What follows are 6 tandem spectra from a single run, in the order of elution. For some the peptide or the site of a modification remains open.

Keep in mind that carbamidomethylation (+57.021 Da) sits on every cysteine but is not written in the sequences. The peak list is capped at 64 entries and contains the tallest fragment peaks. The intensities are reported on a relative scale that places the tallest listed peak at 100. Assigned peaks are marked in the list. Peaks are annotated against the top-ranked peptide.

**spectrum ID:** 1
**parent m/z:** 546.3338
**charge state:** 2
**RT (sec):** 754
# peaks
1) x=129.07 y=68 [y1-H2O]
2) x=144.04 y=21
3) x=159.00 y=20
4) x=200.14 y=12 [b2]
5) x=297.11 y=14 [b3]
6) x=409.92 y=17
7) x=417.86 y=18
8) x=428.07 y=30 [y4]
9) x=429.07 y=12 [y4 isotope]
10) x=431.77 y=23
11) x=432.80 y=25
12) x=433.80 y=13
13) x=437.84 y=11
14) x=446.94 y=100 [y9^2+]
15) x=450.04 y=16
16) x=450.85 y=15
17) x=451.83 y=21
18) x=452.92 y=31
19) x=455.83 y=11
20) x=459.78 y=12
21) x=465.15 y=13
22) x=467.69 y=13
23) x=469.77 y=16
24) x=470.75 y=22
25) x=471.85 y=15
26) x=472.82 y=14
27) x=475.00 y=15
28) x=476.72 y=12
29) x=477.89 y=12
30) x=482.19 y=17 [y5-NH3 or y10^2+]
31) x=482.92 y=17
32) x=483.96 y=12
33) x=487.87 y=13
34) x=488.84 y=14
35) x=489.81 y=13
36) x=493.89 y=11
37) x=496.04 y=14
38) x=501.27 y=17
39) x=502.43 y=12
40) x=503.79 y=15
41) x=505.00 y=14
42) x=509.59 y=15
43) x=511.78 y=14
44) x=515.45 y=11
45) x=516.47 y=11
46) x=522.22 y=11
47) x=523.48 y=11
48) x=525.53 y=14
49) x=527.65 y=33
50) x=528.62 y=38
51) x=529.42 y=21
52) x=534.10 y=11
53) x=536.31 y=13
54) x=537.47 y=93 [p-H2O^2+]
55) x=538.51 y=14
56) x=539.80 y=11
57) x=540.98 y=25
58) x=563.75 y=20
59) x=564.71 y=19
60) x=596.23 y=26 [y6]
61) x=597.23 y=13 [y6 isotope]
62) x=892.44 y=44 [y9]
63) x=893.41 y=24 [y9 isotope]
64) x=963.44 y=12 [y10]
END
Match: KAPAKPAPPSK
ID confidence: 60%
Neutral mass: 1090.653 Da

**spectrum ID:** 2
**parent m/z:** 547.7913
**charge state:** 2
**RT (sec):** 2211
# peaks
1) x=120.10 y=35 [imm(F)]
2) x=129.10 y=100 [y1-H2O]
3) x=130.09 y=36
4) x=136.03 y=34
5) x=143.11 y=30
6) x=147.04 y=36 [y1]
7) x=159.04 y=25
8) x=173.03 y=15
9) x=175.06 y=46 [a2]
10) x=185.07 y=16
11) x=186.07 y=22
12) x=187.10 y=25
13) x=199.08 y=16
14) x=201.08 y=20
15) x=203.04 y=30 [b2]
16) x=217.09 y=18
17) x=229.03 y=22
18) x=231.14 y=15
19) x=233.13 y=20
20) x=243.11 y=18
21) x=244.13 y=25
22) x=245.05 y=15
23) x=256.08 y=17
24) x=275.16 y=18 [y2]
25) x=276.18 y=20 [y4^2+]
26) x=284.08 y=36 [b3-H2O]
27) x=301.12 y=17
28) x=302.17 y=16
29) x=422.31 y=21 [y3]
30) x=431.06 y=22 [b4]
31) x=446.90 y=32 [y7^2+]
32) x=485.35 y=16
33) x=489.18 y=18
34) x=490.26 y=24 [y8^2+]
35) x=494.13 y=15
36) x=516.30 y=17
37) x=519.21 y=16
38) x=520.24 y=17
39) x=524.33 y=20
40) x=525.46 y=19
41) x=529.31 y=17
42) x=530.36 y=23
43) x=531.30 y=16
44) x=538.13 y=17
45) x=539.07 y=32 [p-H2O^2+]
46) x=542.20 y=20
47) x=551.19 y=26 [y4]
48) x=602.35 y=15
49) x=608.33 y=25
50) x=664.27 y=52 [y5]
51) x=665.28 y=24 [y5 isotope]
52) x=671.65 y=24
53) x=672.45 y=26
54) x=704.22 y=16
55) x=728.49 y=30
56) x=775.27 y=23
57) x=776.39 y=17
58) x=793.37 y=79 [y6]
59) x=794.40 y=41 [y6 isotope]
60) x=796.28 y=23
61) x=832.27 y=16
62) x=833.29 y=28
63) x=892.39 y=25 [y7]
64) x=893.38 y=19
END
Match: DSVELEFKK
ID confidence: 99%
Neutral mass: 1093.568 Da

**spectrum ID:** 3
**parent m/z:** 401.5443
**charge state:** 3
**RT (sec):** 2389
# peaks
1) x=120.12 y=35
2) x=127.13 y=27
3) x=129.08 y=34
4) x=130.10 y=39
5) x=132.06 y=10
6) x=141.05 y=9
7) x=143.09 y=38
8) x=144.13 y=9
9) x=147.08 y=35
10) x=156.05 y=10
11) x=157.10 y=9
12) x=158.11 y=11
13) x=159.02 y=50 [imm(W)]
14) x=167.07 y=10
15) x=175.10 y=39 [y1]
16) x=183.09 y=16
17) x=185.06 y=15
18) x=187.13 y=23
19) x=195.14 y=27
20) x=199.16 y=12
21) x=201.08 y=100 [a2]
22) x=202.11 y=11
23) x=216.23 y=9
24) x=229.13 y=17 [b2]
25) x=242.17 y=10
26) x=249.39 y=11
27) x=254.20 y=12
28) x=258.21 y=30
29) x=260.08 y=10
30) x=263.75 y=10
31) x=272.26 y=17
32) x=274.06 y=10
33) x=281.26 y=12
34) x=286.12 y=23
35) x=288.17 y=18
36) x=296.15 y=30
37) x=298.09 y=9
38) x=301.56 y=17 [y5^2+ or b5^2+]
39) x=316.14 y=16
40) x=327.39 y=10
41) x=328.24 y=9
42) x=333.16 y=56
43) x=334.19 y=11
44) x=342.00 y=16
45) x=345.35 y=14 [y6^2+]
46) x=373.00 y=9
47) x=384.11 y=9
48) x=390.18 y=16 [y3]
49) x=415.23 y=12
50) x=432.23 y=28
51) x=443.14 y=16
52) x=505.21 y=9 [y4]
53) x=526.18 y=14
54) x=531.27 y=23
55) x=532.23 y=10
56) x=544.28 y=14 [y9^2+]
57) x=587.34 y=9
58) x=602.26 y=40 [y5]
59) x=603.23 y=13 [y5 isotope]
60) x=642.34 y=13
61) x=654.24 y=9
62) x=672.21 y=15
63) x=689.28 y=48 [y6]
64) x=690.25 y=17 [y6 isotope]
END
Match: DIVWSPDSKR
ID confidence: 98%
Neutral mass: 1201.611 Da

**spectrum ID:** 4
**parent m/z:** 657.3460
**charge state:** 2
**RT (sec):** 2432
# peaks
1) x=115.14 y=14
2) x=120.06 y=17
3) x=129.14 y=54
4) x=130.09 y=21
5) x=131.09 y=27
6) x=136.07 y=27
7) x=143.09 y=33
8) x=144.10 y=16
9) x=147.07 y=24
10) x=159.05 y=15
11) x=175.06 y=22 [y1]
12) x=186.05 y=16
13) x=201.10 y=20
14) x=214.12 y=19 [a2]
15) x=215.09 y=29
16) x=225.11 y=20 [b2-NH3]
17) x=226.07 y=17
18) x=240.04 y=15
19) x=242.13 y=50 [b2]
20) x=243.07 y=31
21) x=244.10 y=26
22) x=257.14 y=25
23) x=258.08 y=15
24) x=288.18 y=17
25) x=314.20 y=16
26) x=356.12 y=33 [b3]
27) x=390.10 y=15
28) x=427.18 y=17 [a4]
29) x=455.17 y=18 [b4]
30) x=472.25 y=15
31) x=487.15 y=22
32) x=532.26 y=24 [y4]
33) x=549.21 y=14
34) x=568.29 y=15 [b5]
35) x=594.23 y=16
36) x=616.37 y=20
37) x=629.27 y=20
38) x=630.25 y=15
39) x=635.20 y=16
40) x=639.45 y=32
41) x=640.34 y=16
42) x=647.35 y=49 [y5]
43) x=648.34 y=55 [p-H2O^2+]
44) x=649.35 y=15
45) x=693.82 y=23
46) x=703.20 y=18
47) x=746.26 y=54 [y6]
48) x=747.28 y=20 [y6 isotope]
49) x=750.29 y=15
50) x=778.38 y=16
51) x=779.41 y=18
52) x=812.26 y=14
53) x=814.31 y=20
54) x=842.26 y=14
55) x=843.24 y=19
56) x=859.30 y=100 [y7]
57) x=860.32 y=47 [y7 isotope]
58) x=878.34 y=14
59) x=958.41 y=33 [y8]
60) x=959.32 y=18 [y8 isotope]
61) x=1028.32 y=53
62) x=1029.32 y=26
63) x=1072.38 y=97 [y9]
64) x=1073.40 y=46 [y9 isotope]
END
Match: LQNVLVDENNR
ID confidence: 98%
Neutral mass: 1312.677 Da

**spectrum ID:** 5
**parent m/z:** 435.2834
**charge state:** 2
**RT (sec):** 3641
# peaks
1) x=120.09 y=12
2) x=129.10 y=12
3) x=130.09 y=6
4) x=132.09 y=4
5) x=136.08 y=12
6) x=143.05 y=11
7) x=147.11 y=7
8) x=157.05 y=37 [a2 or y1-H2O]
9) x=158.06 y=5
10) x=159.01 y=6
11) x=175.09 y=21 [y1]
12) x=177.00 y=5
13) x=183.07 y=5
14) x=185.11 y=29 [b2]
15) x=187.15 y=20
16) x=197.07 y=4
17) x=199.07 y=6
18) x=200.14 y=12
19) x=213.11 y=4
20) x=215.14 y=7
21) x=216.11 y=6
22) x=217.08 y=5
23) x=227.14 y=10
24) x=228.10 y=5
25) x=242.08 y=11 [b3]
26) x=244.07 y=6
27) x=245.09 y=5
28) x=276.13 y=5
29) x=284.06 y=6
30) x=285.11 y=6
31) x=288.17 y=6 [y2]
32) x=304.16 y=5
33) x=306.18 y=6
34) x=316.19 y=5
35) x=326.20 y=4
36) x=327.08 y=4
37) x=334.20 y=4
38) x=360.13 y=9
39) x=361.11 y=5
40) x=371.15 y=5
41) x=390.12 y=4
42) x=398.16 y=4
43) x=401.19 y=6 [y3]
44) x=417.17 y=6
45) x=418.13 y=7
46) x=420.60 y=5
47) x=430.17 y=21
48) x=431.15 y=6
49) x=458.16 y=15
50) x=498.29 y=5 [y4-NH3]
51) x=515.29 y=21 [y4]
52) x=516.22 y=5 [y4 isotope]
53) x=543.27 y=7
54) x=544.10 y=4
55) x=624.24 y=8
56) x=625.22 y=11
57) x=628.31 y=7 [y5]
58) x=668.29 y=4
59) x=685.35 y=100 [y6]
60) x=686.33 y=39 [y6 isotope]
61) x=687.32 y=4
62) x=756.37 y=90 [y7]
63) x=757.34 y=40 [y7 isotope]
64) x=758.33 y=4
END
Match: IAGLNLIR
ID confidence: 95%
Neutral mass: 868.552 Da

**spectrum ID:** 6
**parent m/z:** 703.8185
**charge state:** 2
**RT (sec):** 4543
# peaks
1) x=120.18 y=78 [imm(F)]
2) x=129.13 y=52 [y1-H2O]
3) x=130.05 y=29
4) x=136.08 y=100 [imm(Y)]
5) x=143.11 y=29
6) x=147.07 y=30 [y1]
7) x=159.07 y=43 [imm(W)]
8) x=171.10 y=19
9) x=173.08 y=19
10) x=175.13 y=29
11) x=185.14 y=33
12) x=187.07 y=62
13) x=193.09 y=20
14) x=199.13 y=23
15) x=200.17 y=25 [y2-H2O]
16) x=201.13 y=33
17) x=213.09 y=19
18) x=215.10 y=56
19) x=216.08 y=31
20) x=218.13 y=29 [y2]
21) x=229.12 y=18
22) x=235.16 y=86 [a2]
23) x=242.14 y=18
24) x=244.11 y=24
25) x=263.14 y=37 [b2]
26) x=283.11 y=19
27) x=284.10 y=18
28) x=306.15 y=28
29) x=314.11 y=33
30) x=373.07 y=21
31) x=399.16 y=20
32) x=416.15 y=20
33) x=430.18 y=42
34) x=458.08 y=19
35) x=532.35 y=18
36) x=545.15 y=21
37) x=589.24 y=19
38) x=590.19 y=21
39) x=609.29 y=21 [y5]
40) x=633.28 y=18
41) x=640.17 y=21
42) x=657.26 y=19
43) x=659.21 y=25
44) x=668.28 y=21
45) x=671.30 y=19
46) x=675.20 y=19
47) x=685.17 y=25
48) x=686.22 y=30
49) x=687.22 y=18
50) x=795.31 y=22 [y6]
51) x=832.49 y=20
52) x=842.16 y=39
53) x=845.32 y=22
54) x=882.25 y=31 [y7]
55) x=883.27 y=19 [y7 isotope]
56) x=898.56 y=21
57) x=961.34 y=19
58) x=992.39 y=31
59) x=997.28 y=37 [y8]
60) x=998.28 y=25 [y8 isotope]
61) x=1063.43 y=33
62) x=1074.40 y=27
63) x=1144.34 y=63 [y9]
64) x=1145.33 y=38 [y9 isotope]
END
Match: VYFDSWDEFAK
ID confidence: 99%
Neutral mass: 1405.622 Da

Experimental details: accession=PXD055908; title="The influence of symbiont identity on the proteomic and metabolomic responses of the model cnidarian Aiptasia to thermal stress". The specimen is from Exaiptasia diaphana. Sample conditions: material: host tissue fraction (symbionts removed). Digestion protease: trypsin. MS instrument: Orbitrap Fusion Lumos | fragmentation: HCD. Fragment tolerance: 0.5 m/z.